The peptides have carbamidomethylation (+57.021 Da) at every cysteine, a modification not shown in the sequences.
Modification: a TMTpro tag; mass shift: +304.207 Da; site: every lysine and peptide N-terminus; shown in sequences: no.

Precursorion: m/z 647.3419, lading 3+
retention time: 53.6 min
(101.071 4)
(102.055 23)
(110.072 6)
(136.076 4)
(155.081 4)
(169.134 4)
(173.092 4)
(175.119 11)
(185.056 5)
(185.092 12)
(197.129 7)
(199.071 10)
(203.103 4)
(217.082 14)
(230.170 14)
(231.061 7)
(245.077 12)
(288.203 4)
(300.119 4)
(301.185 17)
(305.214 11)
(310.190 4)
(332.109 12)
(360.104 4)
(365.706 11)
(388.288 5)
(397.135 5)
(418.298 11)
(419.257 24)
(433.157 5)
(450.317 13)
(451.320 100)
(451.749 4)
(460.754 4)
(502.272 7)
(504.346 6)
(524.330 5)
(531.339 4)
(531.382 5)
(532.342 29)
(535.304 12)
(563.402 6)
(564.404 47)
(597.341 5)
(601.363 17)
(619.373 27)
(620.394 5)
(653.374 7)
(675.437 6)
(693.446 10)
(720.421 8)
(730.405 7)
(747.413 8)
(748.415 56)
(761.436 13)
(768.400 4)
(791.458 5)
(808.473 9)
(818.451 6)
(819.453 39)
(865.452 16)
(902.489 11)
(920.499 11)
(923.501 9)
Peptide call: LLDDEGQPDEHVIR (strong, 90%)
PTMs: only the fixed ones
Formula: C77[13C]7H135N21[15N]2O29
Calculated monoisotopic mass: 1938.9972 Da
Precursor error: +3.5 ppm
Explained intensity: 15%
Bonds covered: 9 of 13
Observed mass: 1939.004 Da
Residues whose order the peaks leave open: E5-Q7, H11-V12
Peaks accounted for:
101.071 → imm(Q)
102.055 → imm(E)
110.072 → imm(H)
175.119 → y1
288.203 → y2
305.214 → cleaved tag
418.298 → b1
524.330 → y4
531.382 → b2
653.374 → y5
761.436 → b4
768.400 → y6
865.452 → y7

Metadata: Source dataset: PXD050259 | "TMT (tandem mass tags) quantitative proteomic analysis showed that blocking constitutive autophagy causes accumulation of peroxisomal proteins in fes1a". Taxonomy: Arabidopsis thaliana. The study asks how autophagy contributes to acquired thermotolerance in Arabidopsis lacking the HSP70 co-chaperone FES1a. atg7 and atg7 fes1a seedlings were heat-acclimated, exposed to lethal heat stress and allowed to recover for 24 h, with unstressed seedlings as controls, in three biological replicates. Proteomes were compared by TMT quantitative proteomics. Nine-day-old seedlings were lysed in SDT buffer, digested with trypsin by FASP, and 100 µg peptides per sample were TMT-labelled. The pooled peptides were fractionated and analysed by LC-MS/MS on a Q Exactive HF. Proteins were digested with trypsin. Mass spectrometer: Q Exactive HF. Fragmentation method: HCD.